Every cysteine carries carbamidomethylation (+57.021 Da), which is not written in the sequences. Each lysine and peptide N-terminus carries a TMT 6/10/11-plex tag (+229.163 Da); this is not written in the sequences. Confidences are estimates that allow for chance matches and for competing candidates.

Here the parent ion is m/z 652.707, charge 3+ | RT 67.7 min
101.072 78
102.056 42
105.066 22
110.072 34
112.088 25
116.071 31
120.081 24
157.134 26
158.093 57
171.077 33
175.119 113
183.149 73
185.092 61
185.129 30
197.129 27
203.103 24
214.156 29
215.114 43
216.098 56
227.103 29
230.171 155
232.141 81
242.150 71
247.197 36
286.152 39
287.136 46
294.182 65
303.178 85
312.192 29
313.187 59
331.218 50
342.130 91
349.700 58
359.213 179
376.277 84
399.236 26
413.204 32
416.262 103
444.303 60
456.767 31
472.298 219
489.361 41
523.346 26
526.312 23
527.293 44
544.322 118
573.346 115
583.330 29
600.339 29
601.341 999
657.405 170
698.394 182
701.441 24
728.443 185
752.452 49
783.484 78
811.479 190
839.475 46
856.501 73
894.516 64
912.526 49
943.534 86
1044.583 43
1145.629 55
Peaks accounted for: 175.119 (y1), 232.141 (y2), 303.178 (y3), 416.262 (y4), 544.322 (y5), 657.405 (y6), 728.443 (y7), 856.501 (y8), 943.534 (y9), 1044.583 (y10), 1145.629 (y11), 359.213 (b1), 472.298 (b2), 601.341 (b3), 698.394 (b4), 811.479 (b5), 912.526 (b6), 158.093 (y1-NH3), 215.114 (y2-NH3), 286.152 (y3-NH3), 399.236 (y4-NH3), 527.293 (y5-NH3), 839.475 (y8-NH3), 583.330 (b3-H2O), 894.516 (b6-H2O), 331.218 (a1), 444.303 (a2), 573.346 (a3), 783.484 (a5), 157.134 (internal-AL-CO), 185.092 (internal-TT-H2O), 185.129 (internal-AL), 203.103 (internal-TT), 214.156 (internal-LQ-CO), 216.098 (internal-SQ), 227.103 (internal-EP), 242.150 (internal-LQ), 287.136 (internal-SQA), 294.182 (internal-PIT-H2O), 312.192 (internal-PIT), 313.187 (internal-QAL), 101.072 (Q immonium), 102.056 (E immonium), 112.088 (R-NH3 immonium), 230.171 (cleaved tag)
Interpretation: ELEPITTSQALQIAGR, probability 99%
PTMs: only the fixed ones
Theoretical neutral mass: 1955.0890 Da
Intensity explained: 85%
Backbone bonds with an ion: 15 of 15
From protein: ATP-dependent RNA helicase SUPV3L1, mitochondrial (Supv3l1, Q80YD1)
Observed mass: 1955.099 Da
Residues whose order the peaks leave open: none

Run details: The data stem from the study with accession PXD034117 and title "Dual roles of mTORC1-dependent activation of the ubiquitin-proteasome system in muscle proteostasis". Taxonomy: Mus musculus. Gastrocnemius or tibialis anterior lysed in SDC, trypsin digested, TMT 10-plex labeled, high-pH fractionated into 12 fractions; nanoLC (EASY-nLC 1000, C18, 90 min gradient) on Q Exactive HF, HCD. Protease for the digest: trypsin. The experiment used Q Exactive HF as its mass spectrometer.